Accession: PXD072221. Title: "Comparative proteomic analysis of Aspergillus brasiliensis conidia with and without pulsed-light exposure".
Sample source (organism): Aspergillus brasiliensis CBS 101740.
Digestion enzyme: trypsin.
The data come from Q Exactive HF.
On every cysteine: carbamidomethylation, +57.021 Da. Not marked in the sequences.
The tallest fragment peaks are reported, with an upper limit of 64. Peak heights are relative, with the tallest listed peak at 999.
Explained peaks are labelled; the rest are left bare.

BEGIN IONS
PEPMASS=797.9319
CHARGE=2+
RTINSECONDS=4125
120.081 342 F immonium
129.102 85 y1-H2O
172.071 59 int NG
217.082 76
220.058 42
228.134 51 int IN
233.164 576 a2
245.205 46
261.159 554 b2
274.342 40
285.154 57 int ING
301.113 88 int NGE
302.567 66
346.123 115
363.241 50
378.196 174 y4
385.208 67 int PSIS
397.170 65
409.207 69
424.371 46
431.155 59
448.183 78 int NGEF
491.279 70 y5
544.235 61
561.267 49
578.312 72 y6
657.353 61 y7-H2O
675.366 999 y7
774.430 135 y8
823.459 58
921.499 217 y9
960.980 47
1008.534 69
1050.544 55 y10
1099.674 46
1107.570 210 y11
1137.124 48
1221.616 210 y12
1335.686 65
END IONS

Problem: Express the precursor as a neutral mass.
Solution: Using (m/z − 1.00728) × 2, the mass is 1593.849 Da.

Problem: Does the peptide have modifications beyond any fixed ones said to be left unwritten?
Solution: Negative.

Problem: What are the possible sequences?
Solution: LFINGEFVPSISGSK (90%)

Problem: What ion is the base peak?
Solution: mz=675.366; ion=y7; description=the last 7 residues (PSISGSK), charge 1+

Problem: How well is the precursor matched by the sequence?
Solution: Theoretical m/z 797.9274; mass error +5.6 ppm.

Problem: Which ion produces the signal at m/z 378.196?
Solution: You are looking at y4 at m/z 378.196, which corresponds to the last 4 residues (SGSK), charge 1+.